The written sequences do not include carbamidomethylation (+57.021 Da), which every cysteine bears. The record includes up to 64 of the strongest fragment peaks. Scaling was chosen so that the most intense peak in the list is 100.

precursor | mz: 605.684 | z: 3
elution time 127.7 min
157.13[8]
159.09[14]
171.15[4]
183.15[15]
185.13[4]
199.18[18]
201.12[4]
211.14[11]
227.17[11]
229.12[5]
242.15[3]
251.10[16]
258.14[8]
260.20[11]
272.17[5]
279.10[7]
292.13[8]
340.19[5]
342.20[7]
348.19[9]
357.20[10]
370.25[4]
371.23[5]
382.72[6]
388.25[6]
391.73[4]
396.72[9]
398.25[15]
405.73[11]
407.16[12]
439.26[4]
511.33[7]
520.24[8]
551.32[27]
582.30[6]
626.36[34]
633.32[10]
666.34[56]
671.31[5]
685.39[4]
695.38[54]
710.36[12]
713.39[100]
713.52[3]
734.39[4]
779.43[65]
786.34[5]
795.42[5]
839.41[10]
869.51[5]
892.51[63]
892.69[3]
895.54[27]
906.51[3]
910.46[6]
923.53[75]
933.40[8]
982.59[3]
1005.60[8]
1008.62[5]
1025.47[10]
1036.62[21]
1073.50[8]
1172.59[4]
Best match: RLQIDSPILLDYQLK (near certain)
Mods: none
Theoretical neutral mass: 1814.0302 Da
Bonds covered: 11 of 14
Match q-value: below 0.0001
Source protein: Glutamate synthase [NADPH] large chain (gltB, O67512)
Protein positions: 536-550
Taxon: Aquifex aeolicus
Order not fixed by the main ion series: R1-Q3, L14-K15
Peak annotations: 713.39 = b6+, 923.53 = b8+, 779.43 = y6+, 892.51 = y7+, 666.34 = y5+, 695.38 = b6-H2O+, 626.36 = b5+, 895.54 = a8+, 551.32 = y4+, 1036.62 = b9+, 199.18 = int IL-CO, 251.10 = int DY-CO, 398.25 = b3+, 183.15 = int PI-CO, 407.16 = int DYQ, 405.73 = b7++, 260.20 = y2+, 227.17 = int IL, 211.14 = int PI, 357.20 = b6++, 396.72 = b7-H2O++, 348.19 = b6-H2O++, 520.24 = int LDYQ, 1005.60 = y8+, 292.13 = int YQ, 511.33 = b4+, 342.20 = int LLD, 279.10 = int DY, 388.25 = y3+, 229.12 = int ID, 371.23 = y3-NH3+, 1008.62 = a9+, 370.25 = y3-H2O+, 685.39 = a6+, 201.12 = int ID-CO, 242.15 = int LQ

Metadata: This sample is of Aquifex aeolicus origin. Recorded for this sample: strain: VF5; material: cells; medium: SME mineral medium with H2/CO2 and thiosulfate; time: late exponential phase; extract: soluble fraction. Enzyme used for proteolysis: trypsin. Fragment spectra were generated by HCD and measured on Q Exactive.